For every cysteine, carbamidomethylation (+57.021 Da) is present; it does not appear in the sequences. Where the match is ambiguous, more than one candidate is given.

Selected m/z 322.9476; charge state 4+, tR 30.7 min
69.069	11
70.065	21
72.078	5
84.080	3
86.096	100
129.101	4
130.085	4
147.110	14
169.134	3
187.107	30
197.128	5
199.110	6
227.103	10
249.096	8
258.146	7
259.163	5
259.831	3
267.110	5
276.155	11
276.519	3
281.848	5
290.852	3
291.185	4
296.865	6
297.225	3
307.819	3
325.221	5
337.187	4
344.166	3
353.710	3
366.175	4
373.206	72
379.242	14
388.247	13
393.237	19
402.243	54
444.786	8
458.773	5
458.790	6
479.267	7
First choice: EHVIKPVIPEK (99%)
PTMs: none
Molecular formula: C60H101N15O16
Mass error: +4.8 ppm
Share of listed intensity explained: 80%
Cleavages seen: 7 of 10
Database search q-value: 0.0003
Measured neutral mass: 1287.761 Da
What each peak is: 70.07 [Imm-P], 72.08 [Imm-V], 84.08 [Imm-K-NH3], 86.10 [Imm-L/I], 129.10 [y1-H2O], 130.09 [y1-NH3], 147.11 [y1], 169.13 [internal PV-CO], 187.11 [y3^2], 197.13 [internal PV], 227.10 [internal PE], 249.10 [b2-H2O], 258.15 [y2-H2O], 267.11 [b2], 276.16 [y2], 325.22 [internal KPV], 366.18 [b3], 373.21 [y3], 393.24 [b7-H2O^2], 402.24 [b7^2], 458.79 [b8^2], 479.27 [b4]

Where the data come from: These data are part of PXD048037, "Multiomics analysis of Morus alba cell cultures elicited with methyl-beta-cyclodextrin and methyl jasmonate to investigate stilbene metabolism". The sample was obtained from Morus alba. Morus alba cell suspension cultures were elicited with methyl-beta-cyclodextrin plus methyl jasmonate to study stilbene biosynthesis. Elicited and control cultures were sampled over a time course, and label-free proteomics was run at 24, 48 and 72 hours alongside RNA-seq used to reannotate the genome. Experimental condition: material: suspension culture cells; extract: total protein, phenol extraction, tryptic digest; time: 24 h. Protein digestion was performed with trypsin. The instrument was 6550 iFunnel Q-TOF LC/MS, and the fragmentation method was CID.